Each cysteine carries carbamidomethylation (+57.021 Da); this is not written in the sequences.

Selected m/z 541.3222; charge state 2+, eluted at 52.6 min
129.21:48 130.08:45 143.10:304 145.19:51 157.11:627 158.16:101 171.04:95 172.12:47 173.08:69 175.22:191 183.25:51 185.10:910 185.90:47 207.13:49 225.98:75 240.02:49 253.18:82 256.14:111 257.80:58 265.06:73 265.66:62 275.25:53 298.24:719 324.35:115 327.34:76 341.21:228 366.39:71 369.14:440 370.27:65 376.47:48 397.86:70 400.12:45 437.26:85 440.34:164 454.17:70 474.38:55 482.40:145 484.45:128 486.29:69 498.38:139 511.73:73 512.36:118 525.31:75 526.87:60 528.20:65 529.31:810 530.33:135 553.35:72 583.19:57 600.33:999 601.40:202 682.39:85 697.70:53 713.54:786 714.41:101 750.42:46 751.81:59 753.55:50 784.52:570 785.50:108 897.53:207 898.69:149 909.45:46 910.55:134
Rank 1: ALLALAPQER
Est. probability: 99%
Not ruled out: none
Chemical formula: C48H84N14O14; Monoisotopic mass: 1080.6291 Da; Intensity explained: 71%; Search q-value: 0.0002; Neutral mass: 1080.630 Da; Residues whose order the peaks leave open: A1-L2, P7-E9
Fragment matches:
m/z 175.22: y1
m/z 529.31: y4
m/z 600.33: y5
m/z 713.54: y6
m/z 784.52: y7
m/z 897.53: y8
m/z 185.10: b2
m/z 298.24: b3
m/z 369.14: b4
m/z 482.40: b5
m/z 553.35: b6
m/z 512.36: y4-NH3
m/z 440.34: y8-H2O++
m/z 341.21: a4
m/z 157.11: a2 or y1-H2O
m/z 370.27: b4 13C
m/z 530.33: y4 13C
m/z 601.40: y5 13C
m/z 714.41: y6 13C
m/z 785.50: y7 13C
m/z 898.69: y8 13C

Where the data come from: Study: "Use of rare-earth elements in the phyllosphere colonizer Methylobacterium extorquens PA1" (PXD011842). Biological source: Methylorubrum extorquens PA1. Proteolysis was carried out with trypsin. Fragmentation by HCD; spectra measured on Orbitrap Fusion. Fragment masses are of low resolution, good to about 0.5 m/z.